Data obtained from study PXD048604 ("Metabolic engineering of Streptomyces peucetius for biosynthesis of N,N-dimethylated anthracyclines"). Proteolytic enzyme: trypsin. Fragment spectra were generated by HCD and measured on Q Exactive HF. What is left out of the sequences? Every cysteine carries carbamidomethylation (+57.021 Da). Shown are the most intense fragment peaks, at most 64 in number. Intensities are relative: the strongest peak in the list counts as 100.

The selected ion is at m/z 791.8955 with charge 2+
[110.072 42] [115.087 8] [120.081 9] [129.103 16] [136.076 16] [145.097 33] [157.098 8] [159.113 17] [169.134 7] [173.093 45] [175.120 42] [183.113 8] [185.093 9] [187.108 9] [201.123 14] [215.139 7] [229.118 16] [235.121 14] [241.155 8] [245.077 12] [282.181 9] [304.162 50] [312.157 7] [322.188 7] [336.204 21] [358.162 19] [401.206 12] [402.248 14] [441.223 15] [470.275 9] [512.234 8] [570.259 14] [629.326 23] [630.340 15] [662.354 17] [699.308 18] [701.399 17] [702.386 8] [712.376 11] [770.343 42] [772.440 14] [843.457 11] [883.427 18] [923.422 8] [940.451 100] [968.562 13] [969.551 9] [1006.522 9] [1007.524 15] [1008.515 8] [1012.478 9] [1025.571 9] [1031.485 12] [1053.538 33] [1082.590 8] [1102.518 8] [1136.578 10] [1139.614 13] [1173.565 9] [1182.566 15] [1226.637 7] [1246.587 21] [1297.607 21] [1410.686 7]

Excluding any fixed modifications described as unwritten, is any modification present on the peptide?
No, none to report.

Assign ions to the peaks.
y1 +R at 175.120 | y2 +E at 304.162 | y3 +H at 441.223 | y4 +E at 570.259 | y5 +E at 699.308 | y6 +A at 770.343 | y7 +L at 883.427 | y8 +G at 940.451 | y9 +L at 1053.538 | y10 +E at 1182.566 | y11 +D at 1297.607 | y12 +L at 1410.686 | b2 +TA at 173.093 | b4 +LD at 401.206 | y8-NH3 at 923.422 | b5-H2O at 512.234 | a2 at 145.097 | internal LD-CO at 201.123 | internal LD at 229.118 | internal DE at 245.077 | internal LDE at 358.162 | Imm-H at 110.072

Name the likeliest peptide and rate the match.
TALDELGLAEEHER
How sure: firm
Probable second peptide in the scan: EEPSGGGPVAALDAGVR, charge 2, m/z 791.40; its peaks: y4 at 402.248 | y7 at 701.399 | y10 at 968.562 | y11 at 1025.571 | y13 at 1139.614